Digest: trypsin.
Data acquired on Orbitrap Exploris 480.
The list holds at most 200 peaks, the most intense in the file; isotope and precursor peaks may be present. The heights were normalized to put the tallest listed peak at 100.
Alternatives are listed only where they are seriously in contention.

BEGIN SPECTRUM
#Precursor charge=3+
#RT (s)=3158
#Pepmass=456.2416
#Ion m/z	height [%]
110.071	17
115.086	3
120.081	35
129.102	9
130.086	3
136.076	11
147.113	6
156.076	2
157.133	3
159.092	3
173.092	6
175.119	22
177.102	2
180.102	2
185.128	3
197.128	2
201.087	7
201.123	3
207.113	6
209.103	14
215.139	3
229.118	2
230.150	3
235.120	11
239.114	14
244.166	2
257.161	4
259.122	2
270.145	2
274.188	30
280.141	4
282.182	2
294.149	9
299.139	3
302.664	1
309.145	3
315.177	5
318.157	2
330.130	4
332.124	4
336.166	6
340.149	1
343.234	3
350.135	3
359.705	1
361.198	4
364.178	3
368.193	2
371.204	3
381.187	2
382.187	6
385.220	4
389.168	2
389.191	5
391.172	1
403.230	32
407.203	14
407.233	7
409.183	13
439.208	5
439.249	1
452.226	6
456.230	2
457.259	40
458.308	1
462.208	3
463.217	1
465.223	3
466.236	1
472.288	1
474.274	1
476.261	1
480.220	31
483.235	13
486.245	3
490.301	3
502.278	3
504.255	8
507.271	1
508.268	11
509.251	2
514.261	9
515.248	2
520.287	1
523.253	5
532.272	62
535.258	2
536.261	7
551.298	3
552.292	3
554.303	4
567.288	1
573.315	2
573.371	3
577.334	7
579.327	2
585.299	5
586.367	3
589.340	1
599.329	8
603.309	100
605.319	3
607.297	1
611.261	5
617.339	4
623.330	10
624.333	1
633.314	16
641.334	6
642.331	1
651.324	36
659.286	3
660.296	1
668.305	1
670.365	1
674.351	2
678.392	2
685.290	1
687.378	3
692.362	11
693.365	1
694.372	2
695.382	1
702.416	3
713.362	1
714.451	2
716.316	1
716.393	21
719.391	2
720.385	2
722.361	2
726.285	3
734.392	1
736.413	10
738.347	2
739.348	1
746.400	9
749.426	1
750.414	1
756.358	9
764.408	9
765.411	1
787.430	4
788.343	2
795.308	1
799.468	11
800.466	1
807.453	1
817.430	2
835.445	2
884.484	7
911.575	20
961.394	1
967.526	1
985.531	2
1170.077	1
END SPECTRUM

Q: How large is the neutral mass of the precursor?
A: 1365.703 Da [(m/z − 1.00728) × 3].

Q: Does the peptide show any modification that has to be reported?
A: No modifications to list.

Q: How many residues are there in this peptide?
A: Its length is 12 residues.

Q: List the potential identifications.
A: FPHTPALAEEVR (high, 99%)

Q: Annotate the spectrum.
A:
110.071: imm H
120.081: imm F
157.133: internal AL-CO
173.092: internal AE-CO
175.119: y1
185.128: internal AL
201.087: internal AE
201.123: internal EV-CO
229.118: internal EV
235.120: internal PH
239.114: internal HT
257.161: y2-NH3
270.145: internal TPA
274.188: y2
282.182: internal PAL
318.157: internal PHT-H2O
330.130: internal AEE
336.166: internal PHT
364.178: b3-H2O
382.187: b3
385.220: y3-H2O
403.230: y3
407.203: internal HTPA
465.223: b4-H2O
483.235: b4
504.255: internal PHTPA
514.261: y4-H2O
515.248: y4-NH3
532.272: y4
585.299: y5-H2O
603.309: y5
617.339: internal PHTPAL
623.330: a6
624.333: a6 M+1
633.314: b6-H2O
651.324: b6
716.393: y6
736.413: a7
746.400: b7-H2O
764.408: b7
765.411: b7 M+1
787.430: y7
807.453: a8
817.430: b8-H2O
835.445: b8
884.484: y8
967.526: y9-H2O
985.531: y9

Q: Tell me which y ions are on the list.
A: y1, y2, y3, y4, y5, y6, y7, y8 and y9.

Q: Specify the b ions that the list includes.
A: b3, b4, b6, b7 and b8.

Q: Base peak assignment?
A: Peak at m/z 603.309, assigned y5: the last 5 residues (AEEVR), charge 1+.

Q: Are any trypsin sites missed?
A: Zero.